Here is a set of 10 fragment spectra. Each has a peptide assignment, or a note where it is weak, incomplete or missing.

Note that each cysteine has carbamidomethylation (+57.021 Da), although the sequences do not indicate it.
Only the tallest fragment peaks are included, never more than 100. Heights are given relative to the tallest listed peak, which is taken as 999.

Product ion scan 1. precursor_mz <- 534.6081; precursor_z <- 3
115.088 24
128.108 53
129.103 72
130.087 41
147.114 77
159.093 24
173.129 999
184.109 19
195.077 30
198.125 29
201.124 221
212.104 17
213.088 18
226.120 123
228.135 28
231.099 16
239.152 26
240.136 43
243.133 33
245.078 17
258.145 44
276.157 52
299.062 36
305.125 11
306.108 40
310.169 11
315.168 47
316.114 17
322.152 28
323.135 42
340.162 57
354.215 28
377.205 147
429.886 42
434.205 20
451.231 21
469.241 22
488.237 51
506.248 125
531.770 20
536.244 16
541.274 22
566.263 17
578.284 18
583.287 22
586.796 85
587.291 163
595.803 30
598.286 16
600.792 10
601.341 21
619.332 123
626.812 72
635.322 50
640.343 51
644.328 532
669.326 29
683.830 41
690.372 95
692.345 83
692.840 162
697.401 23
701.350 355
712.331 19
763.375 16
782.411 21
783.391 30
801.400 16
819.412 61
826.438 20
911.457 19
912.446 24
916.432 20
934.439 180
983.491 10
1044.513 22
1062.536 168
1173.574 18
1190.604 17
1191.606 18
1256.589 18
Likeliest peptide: SINPQKDEALETEK
P(correct): 99%
Precursor error: +5.0 ppm
Bonds covered: 12 of 13
What each peak is:
129.103 → y1-H2O
130.087 → y1-NH3
147.114 → y1
173.129 → a2
184.109 → internal-NP-CO
198.125 → internal-PQ-CO
201.124 → b2
212.104 → internal-NP
213.088 → internal-ET-H2O
226.120 → internal-PQ
228.135 → internal-IN
231.099 → internal-ET
243.133 → internal-LE
245.078 → internal-DE
258.145 → y2-H2O
276.157 → y2
310.169 → y5^2
315.168 → b3
316.114 → internal-DEA
340.162 → internal-NPQ
354.215 → internal-PQK
377.205 → y3
429.886 → y11^3
469.241 → internal-PQKD
488.237 → y4-H2O
506.248 → y4
531.770 → y9^2
586.796 → y10-H2O^2
587.291 → y10-NH3^2
595.803 → y10^2
598.286 → internal-PQKDE
619.332 → y5
635.322 → y11-H2O^2
644.328 → y11^2
669.326 → internal-PQKDEA
690.372 → y6
692.345 → y12-H2O^2
692.840 → y12-NH3^2
701.350 → y12^2
801.400 → y7-H2O
819.412 → y7
912.446 → b8
916.432 → y8-H2O
934.439 → y8
983.491 → b9
1062.536 → y9
1173.574 → y10-NH3
1190.604 → y10
1191.606 → y10+i

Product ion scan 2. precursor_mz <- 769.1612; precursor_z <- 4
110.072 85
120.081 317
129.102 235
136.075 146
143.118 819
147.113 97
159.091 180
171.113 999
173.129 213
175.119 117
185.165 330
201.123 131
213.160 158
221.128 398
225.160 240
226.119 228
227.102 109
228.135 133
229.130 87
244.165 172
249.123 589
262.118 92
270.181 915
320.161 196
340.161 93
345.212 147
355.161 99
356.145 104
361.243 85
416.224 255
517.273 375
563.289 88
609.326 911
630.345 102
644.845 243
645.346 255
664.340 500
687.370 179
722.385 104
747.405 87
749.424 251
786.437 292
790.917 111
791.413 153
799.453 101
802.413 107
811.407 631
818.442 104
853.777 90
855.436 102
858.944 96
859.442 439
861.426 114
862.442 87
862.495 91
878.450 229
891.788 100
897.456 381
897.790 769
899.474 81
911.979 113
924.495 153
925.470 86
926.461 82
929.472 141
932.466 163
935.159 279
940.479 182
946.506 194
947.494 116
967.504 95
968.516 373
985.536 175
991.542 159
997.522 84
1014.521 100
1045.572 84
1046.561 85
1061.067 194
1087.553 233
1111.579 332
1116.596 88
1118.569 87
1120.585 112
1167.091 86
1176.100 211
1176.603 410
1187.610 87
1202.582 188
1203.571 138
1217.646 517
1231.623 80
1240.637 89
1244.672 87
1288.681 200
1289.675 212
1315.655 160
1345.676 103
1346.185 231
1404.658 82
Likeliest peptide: AVVLGGPQETGQLLEHKLDYIFFTGSPR selected as M+1
P(correct): 90%
Bonds covered: 22 of 27
What each peak is:
110.072 → immonium H
120.081 → immonium F
136.075 → immonium Y
143.118 → a2
171.113 → b2
175.119 → y1
185.165 → internal-VL-CO
213.160 → internal-VL
221.128 → internal-FT-CO
226.119 → internal-PQ
228.135 → internal-LGG
249.123 → internal-FT
270.181 → b3
340.161 → internal-GGPQ
355.161 → internal-PQE
416.224 → y4
517.273 → y5
664.340 → y6
722.385 → y12^2
790.917 → y13^2
791.413 → y13^2+i
811.407 → y7
855.436 → y14^2
859.442 → y22^3
878.450 → y23^3
897.456 → y24^3
897.790 → y24^3+i
911.979 → y15^2
924.495 → y8
935.159 → y25^3
968.516 → y16^2
1061.067 → y18^2
1087.553 → y9
1111.579 → y19^2
1167.091 → y20-H2O^2
1176.100 → y20^2
1176.603 → y20^2+i
1202.582 → y10
1231.623 → y21-NH3^2
1288.681 → y22^2
1315.655 → y11
1345.676 → y24^2
1346.185 → y24^2+i

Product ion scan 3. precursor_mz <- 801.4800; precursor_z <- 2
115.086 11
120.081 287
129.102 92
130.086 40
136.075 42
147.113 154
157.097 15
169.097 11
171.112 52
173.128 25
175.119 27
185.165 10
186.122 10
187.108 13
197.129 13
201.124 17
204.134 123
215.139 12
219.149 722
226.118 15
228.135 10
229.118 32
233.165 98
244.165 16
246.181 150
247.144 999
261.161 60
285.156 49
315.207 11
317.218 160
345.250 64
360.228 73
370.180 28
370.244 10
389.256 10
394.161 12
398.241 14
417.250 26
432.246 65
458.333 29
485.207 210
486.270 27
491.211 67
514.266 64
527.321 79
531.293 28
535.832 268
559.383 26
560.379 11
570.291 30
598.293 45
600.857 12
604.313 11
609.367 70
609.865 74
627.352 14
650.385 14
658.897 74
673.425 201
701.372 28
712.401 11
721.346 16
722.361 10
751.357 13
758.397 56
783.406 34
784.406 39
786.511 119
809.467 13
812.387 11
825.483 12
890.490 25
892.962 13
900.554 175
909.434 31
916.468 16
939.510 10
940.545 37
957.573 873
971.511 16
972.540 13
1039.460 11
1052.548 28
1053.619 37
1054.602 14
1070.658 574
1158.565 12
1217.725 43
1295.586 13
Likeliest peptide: (ac)-SRVFIGNLNTLVVK
P(correct): 90%
Precursor error: +9.6 ppm
Bonds covered: 12 of 13
What each peak is:
120.081 → immonium F
129.102 → y1-H2O
130.086 → y1-NH3
147.113 → y1
171.112 → internal-IG
197.129 → internal-TL-H2O
215.139 → internal-TL
219.149 → internal-VF-CO
228.135 → internal-NL
233.165 → internal-FI-CO
246.181 → y2
247.144 → internal-VF
261.161 → internal-FI
285.156 → internal-IGN
345.250 → y3
360.228 → internal-VFI
398.241 → internal-IGNL
417.250 → internal-VFIG
458.333 → y4
527.321 → y10-NH3^2
535.832 → y10^2
559.383 → y5
600.857 → y11-NH3^2
609.367 → y11^2
609.865 → y11^2+i
650.385 → y12-NH3^2
658.897 → y12^2
673.425 → y6
786.511 → y7
900.554 → y8
940.545 → y9-NH3
957.573 → y9
1070.658 → y10
1217.725 → y11

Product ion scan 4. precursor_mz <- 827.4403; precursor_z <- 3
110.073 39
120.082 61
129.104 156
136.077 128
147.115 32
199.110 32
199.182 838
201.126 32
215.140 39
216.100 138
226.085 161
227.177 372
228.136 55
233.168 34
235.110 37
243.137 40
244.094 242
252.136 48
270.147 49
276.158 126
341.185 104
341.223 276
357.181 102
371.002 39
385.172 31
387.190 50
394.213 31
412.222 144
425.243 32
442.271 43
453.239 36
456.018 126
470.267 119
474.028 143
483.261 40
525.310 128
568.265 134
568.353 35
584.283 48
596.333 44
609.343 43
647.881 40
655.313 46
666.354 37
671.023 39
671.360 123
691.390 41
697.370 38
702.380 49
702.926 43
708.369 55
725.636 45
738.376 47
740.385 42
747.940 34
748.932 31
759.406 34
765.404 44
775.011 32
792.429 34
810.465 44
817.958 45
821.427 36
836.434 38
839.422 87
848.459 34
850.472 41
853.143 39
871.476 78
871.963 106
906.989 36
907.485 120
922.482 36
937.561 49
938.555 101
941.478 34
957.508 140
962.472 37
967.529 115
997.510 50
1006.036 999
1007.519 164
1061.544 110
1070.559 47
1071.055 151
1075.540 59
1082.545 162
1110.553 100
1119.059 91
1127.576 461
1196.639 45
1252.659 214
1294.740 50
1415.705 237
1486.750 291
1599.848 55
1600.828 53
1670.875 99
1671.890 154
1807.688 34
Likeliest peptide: IINEPTAAAIAYGLDKGGQGERHV
P(correct): 99%
Precursor error: +6.9 ppm
Bonds covered: 14 of 23
What each peak is:
110.073 → immonium H
136.077 → immonium Y
199.110 → internal-PT
199.182 → a2
216.100 → internal-NE-CO
226.085 → internal-NE-H2O
227.177 → b2
228.136 → internal-IN
235.110 → internal-AY
244.094 → internal-NE
252.136 → internal-PTA-H2O
270.147 → internal-PTA
341.185 → internal-PTAA
341.223 → b3
357.181 → internal-INE
412.222 → internal-PTAAA
442.271 → a4
453.239 → b4-NH3
470.267 → b4
525.310 → internal-PTAAAI
708.369 → y13^2
792.429 → b8-H2O
839.422 → y8
871.476 → y17^2
906.989 → y18^2
957.508 → y19^2
967.529 → y9
997.510 → y20-NH3^2
1006.036 → y20^2
1061.544 → y21-H2O^2
1070.559 → y21^2
1082.545 → y10
1119.059 → y22-NH3^2
1127.576 → y22^2
1252.659 → y12
1415.705 → y13
1486.750 → y14
1599.848 → y15
1670.875 → y16
1671.890 → y16+i

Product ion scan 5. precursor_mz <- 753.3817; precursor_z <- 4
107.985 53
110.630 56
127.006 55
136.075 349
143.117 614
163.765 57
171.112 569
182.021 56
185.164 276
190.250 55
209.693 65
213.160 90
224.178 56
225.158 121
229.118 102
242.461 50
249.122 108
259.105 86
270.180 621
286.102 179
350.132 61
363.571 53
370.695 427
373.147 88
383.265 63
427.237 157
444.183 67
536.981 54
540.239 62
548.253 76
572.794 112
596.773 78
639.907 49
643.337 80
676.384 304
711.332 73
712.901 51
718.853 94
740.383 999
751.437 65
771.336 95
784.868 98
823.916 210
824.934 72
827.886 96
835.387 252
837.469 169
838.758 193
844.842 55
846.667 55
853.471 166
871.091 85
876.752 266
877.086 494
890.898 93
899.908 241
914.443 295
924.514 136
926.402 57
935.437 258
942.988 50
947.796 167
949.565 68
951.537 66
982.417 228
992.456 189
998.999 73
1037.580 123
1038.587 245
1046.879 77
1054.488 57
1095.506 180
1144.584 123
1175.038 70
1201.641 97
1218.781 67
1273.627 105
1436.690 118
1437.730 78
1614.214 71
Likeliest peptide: GIVLDSGDGVTHNVPIYEGYALPHAIM(ox)R
P(correct): 90%
Precursor error: -1.4 ppm
Bonds covered: 12 of 27
What each peak is:
136.075 → immonium Y
143.117 → a2
171.112 → b2
185.164 → internal-IV-CO
213.160 → internal-IV
229.118 → internal-LD
270.180 → b3
350.132 → internal-YEG
370.695 → y6^2
383.265 → b4
427.237 → y7^2
572.794 → y10^2
643.337 → y5
676.384 → y6-CH4SO
718.853 → y12^2
740.383 → y6
823.916 → y14^2
853.471 → y7
876.752 → y24^3
877.086 → y24^3+i
914.443 → y25^3
924.514 → y8
998.999 → y17^2
1144.584 → y10
1273.627 → y11
1436.690 → y12

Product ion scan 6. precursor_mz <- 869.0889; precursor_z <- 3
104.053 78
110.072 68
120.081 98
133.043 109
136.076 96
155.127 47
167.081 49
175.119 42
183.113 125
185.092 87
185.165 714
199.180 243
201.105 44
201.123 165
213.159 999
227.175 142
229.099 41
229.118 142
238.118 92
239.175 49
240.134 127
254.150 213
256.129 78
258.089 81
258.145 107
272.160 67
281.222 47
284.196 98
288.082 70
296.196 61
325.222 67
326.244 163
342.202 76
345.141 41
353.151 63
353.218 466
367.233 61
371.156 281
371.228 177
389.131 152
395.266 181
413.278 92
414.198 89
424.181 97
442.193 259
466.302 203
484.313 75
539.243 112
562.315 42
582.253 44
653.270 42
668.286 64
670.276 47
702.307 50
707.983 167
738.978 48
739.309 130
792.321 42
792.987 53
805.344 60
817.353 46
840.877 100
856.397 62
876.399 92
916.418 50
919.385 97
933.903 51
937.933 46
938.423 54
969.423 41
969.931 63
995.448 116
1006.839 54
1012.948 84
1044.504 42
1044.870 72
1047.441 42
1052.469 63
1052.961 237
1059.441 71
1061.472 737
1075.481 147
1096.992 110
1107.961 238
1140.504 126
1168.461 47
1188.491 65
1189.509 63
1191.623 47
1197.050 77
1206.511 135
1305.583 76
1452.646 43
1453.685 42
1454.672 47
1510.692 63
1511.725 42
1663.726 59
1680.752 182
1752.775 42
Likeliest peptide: VIISAPSADAPMFVMGVNHEKYDN
P(correct): 99%
Precursor error: +3.7 ppm
Bonds covered: 17 of 23
What each peak is:
104.053 → immonium M
110.072 → immonium H
120.081 → immonium F
136.076 → immonium Y
167.081 → internal-PS-H2O
183.113 → internal-IS-H2O
185.092 → internal-PS
185.165 → a2
199.180 → internal-II-CO
201.105 → internal-PM-CO
201.123 → internal-IS
213.159 → b2
227.175 → internal-II
229.099 → internal-PM
238.118 → internal-SAP-H2O
240.134 → internal-EK-H2O
254.150 → internal-ISA-H2O
256.129 → internal-SAP
258.145 → internal-EK
272.160 → internal-ISA
326.244 → b3
345.141 → internal-SADA
371.156 → internal-PSAD
395.266 → b4-H2O
413.278 → b4
442.193 → internal-PSADA
466.302 → b5-H2O
484.313 → b5
539.243 → y4
668.286 → y5
805.344 → y6
840.877 → y14^2
876.399 → y15^2
919.385 → y7
933.903 → y16^2
969.423 → y17^2
969.931 → y17^2+i
1012.948 → y18^2
1052.469 → y19-H2O^2
1052.961 → y19-NH3^2
1061.472 → y19^2
1075.481 → y9
1096.992 → y20^2
1140.504 → y21^2
1188.491 → y10-H2O
1189.509 → y10-NH3
1197.050 → y22^2
1206.511 → y10
1305.583 → y11
1452.646 → y12
1663.726 → y14-NH3
1680.752 → y14

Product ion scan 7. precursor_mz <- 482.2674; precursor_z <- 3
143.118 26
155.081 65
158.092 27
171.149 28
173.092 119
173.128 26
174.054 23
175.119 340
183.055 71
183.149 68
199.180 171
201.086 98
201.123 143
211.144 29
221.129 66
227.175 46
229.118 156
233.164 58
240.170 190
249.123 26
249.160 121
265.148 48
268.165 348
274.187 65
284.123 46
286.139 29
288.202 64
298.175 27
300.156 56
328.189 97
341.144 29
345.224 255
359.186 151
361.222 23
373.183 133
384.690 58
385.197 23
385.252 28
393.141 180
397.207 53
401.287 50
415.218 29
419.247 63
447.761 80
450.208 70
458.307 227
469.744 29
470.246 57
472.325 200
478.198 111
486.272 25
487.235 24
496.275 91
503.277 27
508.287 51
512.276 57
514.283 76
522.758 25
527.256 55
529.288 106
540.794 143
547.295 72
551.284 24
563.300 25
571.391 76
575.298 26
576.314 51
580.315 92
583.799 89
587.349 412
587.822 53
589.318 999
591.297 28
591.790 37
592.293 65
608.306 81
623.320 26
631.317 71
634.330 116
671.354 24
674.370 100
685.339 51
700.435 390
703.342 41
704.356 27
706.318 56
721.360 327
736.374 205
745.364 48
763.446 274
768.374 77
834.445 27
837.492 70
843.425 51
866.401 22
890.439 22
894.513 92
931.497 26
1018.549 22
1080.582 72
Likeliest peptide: (ac)-PKPGEGHLDALLR
P(correct): 99%
Precursor error: -2.1 ppm
Bonds covered: 11 of 12
What each peak is:
155.081 → internal-PG
158.092 → y1-NH3
175.119 → y1
199.180 → internal-LL-CO
201.123 → internal-LD-CO
227.175 → internal-LL
229.118 → internal-LD
240.170 → a2
268.165 → b2
284.123 → internal-PGE
288.202 → y2
300.156 → internal-LDA
341.144 → internal-PGEG
373.183 → b7^2
401.287 → y3
419.247 → y7^2
447.761 → y8^2
472.325 → y4
487.235 → b9^2
503.277 → y9-H2O^2
512.276 → y9^2
522.758 → b10^2
540.794 → y10^2
551.284 → b5
580.315 → y11-H2O^2
587.349 → y5
589.318 → y11^2
608.306 → b6
700.435 → y6
745.364 → b7
837.492 → y7
894.513 → y8
1080.582 → y10

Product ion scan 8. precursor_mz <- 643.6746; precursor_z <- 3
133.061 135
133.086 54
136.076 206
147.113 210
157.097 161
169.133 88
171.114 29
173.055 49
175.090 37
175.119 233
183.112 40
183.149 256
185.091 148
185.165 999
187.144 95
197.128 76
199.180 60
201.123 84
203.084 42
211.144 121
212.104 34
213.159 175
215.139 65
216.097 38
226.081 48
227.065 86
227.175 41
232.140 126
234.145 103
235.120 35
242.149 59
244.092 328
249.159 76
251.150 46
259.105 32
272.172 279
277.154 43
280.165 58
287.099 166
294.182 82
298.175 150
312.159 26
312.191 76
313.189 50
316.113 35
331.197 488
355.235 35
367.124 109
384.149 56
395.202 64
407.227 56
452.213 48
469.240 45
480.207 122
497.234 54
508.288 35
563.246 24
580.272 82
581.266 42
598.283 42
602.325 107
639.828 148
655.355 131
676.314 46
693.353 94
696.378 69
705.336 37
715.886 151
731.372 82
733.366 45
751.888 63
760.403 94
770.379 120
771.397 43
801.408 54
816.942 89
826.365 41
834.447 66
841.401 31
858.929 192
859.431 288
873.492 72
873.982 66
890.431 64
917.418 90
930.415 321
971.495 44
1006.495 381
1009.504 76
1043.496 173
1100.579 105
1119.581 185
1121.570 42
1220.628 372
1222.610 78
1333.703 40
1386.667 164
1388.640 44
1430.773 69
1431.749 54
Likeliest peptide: VIN(deam)GNPITIFQERDPSK
P(correct): 95%
Precursor error: +0.8 ppm
Bonds covered: 13 of 16
What each peak is:
147.113 → y1
157.097 → y3-H2O^2
185.165 → a2
213.159 → b2
234.145 → y2
287.099 → internal-N(deam)GN
294.182 → internal-PIT-H2O
312.191 → internal-PIT
313.189 → y3-H2O
331.197 → y3
384.149 → internal-N(deam)GNP
602.325 → y5
715.886 → y12^2
731.372 → y6
801.408 → y14^2
858.929 → y15^2
859.431 → y7
1006.495 → y8
1119.581 → y9
1220.628 → y10
1333.703 → y11
1430.773 → y12

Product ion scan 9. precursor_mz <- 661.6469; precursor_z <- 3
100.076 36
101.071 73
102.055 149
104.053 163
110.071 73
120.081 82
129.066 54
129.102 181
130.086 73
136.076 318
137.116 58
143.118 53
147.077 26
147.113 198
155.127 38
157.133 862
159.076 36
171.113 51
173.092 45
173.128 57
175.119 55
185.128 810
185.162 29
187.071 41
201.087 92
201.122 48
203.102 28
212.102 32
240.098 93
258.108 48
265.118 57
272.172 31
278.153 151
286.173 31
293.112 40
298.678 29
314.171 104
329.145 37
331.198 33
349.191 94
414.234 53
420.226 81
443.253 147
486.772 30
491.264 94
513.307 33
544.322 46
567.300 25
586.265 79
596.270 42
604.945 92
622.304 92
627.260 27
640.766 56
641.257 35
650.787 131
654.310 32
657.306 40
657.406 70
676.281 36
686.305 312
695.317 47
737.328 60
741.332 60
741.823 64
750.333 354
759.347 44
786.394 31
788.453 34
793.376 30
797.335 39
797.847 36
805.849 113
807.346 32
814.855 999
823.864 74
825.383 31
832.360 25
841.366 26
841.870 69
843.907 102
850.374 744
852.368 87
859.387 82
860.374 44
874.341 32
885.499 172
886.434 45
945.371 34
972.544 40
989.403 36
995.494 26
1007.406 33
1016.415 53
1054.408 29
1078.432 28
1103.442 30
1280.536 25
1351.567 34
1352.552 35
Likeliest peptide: (ac)-KLAEQAERYDDMAAAMK
P(correct): 70%
Could also be: K(ac)LAEQAERYDDMAAAMK (20%)
The fragments leave the site open.
What each peak is (best match):
101.071 → immonium Q
102.055 → immonium E
104.053 → immonium M
129.102 → y1-H2O
130.086 → y1-NH3
136.076 → immonium Y
143.118 → a1
147.113 → y1
157.133 → internal-LA-CO
171.113 → b1
173.092 → internal-AE-CO
185.128 → internal-LA
201.087 → internal-AE
240.098 → internal-EQ-H2O
258.108 → internal-EQ
278.153 → y2
314.171 → internal-LAE
329.145 → internal-AEQ
349.191 → y3
420.226 → y4
491.264 → y5
586.265 → y10^2
604.945 → y16^3
622.304 → y6
650.787 → y11^2
686.305 → y12^2
737.328 → y7
741.332 → y13-H2O^2
741.823 → y13-NH3^2
750.333 → y13^2
805.849 → y14-H2O^2
814.855 → y14^2
841.366 → y15-H2O^2
850.374 → y15^2

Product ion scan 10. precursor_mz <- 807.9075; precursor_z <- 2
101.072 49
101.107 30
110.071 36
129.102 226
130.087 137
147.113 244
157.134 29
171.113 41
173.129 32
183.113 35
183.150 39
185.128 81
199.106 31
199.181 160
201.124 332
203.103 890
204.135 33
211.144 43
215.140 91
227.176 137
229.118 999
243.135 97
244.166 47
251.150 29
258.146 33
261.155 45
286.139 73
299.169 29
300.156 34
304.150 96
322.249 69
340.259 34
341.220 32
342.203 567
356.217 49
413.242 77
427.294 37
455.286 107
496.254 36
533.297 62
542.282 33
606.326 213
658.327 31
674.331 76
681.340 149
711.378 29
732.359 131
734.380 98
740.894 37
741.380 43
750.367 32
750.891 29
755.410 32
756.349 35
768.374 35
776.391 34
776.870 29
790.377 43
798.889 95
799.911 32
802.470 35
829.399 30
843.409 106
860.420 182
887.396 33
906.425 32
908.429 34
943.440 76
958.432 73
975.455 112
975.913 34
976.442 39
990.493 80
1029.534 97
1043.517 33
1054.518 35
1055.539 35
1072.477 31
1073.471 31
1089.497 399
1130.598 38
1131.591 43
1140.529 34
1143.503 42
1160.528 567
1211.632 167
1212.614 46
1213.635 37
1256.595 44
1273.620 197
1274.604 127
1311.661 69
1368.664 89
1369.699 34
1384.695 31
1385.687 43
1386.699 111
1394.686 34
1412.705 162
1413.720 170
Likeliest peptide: VEILANDQGNRTTPS
P(correct): 50%
Could also be: VEIIANDQGNRTTPS (50%)
Mass alone cannot separate the I and L versions.
What each peak is (best match):
101.072 → immonium Q
157.134 → internal-LA-CO
171.113 → internal-TP-CO
185.128 → internal-LA
199.106 → internal-TP
199.181 → internal-IL-CO
201.124 → a2
203.103 → y2
215.140 → internal-EI-CO
227.176 → internal-IL
229.118 → b2
243.135 → internal-EI
286.139 → y3-H2O
299.169 → internal-LAN
300.156 → internal-TTP
304.150 → y3
342.203 → b3
356.217 → internal-EIL
427.294 → a4
455.286 → b4
732.359 → y7
860.420 → y8
958.432 → y9-NH3
975.455 → y9
1054.518 → b10
1072.477 → y10-NH3
1073.471 → y10-NH3+i
1089.497 → y10
1143.503 → y11-NH3
1160.528 → y11
1256.595 → y12-NH3
1273.620 → y12
1311.661 → b12
1386.699 → y13
1412.705 → b13
1413.720 → b13+i

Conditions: Species: Homo sapiens. The spectra were recorded with HCD fragmentation.